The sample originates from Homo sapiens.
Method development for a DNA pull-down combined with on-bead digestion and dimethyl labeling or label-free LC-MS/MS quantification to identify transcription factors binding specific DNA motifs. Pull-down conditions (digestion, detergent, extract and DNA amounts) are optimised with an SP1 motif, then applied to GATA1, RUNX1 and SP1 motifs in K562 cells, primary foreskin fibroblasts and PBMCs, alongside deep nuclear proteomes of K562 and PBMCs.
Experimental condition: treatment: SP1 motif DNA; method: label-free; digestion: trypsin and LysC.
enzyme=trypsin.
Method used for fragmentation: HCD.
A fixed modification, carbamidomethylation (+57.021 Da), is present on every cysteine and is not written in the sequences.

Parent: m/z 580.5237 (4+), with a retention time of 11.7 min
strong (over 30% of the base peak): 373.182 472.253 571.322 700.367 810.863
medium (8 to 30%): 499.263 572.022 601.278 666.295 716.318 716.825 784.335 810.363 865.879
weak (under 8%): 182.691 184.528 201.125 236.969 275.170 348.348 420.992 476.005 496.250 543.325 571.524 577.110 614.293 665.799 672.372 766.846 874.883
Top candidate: RSEVVESTTESQDKEN[Deamidated]SHQK
Match confidence: 95%
Elemental formula: C92H151N29O41
Monoisotopic mass: 2318.0622 Da
Protein: Telomere-associated protein RIF1 (RIF1, Q5UIP0)
Location: 1421-1440
Species: Homo sapiens
Stretches of unproven order: R1-E3, S11-E15, S17-H18, Q19-K20
Fragment ions: y2 (275.170) | b3 (373.182) | b4 (472.253) | y4 (499.263) | a5 (543.325) | b5 (571.322) | y10^2+ (601.278) | y5 (614.293) | y11^2+ (665.799) | y11^2+ iso1 (666.295) | a6 (672.372) | b6 (700.367) | y12^2+ (716.318) | y12^2+ iso1 (716.825) | y13^2+ (766.846) | y14^2+ (810.363) | y14^2+ iso1 (810.863) | y15-18^2+ (865.879) | y15^2+ (874.883)